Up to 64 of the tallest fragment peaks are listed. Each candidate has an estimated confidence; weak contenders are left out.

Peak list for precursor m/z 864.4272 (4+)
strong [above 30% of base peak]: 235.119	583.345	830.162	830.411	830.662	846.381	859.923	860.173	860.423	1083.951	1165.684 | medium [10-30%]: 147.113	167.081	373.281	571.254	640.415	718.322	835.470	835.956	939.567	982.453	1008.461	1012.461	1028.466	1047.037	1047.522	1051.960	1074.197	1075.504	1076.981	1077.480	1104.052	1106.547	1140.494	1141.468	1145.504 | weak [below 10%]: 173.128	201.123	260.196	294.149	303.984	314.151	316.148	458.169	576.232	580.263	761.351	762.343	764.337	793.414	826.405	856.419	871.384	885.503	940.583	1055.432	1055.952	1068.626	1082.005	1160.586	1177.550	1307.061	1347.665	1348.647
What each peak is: y1 147.113, b2 235.119, y2 260.196, y3 373.281, b5 576.232, y10++ 583.345, b18+++ 718.322, b7 761.351, b13++ 762.343, y28++++ 830.162, y28++++ isotope 830.411, y28++++ 2nd isotope 830.662, parent-H2O++++ 859.923, parent-NH3++++ 860.173, parent-NH3++++ isotope 860.423, b22+++ 871.384, y9 1068.626, y27+++ 1074.197, b18++ 1076.981, b18++ isotope 1077.480, y18++ 1104.052, y28+++ 1106.547, b19++ 1145.504, y19++ 1160.586, y10 1165.684, y22++ 1347.665
Top candidate: HPPEDGKPNYLN(deam)C(cam)YVYGFHPPQIEIDLLK [very likely]
Modifications: deamidation on N12 and carbamidomethylation on C13
Formula: C160H232N38O46S
Mass error: +2.7 ppm
Stretches of unproven order: P3-D5, G6-K7, P8-Y10, N12-C13, Y14-F18, P21-Q22, I23-D26

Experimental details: The sample originates from Bos taurus. The sample: material: testes parenchyma. Proteolysis: trypsin. Measured on Q Exactive (HCD).